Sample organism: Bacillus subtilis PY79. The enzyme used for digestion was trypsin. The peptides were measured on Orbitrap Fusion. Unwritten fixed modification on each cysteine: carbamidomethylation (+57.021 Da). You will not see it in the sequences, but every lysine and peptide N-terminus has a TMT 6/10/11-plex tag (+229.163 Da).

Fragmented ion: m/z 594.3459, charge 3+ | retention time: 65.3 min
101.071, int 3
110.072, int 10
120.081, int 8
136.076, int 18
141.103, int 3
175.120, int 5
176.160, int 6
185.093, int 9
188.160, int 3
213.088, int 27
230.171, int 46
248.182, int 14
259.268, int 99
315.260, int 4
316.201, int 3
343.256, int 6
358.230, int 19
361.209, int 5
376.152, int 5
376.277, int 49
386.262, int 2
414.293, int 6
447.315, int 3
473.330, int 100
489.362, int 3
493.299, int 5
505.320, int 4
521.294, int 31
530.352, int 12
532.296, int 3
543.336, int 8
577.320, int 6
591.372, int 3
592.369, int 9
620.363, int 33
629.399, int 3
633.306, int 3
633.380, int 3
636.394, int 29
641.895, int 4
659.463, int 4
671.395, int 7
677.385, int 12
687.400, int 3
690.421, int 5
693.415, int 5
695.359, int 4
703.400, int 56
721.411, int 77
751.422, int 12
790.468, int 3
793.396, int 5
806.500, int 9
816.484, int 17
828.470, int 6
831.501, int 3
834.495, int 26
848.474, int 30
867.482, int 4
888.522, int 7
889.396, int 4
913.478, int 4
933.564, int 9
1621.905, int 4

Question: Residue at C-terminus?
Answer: K (lysine).

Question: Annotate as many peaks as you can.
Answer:
376.277: y1
473.330: y2
636.394: y3
751.422: y4
848.474: y5
358.230: b1
521.294: b2
620.363: b3
721.411: b4
834.495: b5
933.564: b6
703.400: b4-H2O
816.484: b5-H2O
493.299: a2
592.369: a3
693.415: a4
806.500: a5
185.093: internal PD-CO
213.088: internal PD
376.152: internal PDY
101.071: immonium Q
136.076: immonium Y
230.171: whole tag

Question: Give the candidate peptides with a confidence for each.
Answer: QYVTIVPDYPK
Confidence: very high
Lower-ranked matches: none

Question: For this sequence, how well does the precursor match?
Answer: theoretical_mz=594.3465; error=-1.0 ppm.

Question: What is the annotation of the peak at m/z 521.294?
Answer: m/z 521.294, ion b2, the first 2 residues (QY), charge 1+.